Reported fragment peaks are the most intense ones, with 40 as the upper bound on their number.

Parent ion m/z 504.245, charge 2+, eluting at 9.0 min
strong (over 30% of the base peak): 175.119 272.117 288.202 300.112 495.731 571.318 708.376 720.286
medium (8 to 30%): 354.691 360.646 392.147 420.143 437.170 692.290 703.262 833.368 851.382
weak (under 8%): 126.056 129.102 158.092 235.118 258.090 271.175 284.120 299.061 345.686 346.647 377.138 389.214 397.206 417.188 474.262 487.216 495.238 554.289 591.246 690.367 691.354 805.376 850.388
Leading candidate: C[Pyro-carbamidomethyl]RHPGELR
P(correct): 75%
Close rivals: none found
Measured neutral mass: 1006.475 Da
Annotated peaks: {"288.20": "y2", "300.11": "b2", "571.32": "y5", "720.29": "b6", "708.38": "y6", "175.12": "y1", "495.73": "precursor-NH3 2+", "272.12": "a2", "437.17": "b3", "420.14": "b3-NH3", "692.29": "a6", "833.37": "b7", "360.65": "b6 2+", "703.26": "b6-NH3", "354.69": "y6 2+", "690.37": "y6-H2O", "805.38": "a7", "554.29": "y5-NH3", "591.25": "b5", "158.09": "y1-NH3", "495.24": "precursor-H2O 2+", "474.26": "y4", "271.18": "y2-NH3", "691.35": "y6-NH3", "235.12": "internal HP", "397.21": "internal PGEL", "345.69": "y6-H2O 2+", "417.19": "b7 2+"}

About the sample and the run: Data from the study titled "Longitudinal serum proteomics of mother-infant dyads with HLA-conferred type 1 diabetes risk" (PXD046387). The analysed material came from Homo sapiens. Experimental condition: material: serum; clinical group: HLA-conferred type 1 diabetes risk; time: time of delivery. For digestion, trypsin was used. Mass spectrometer: Q Exactive HF. Fragmentation method: HCD.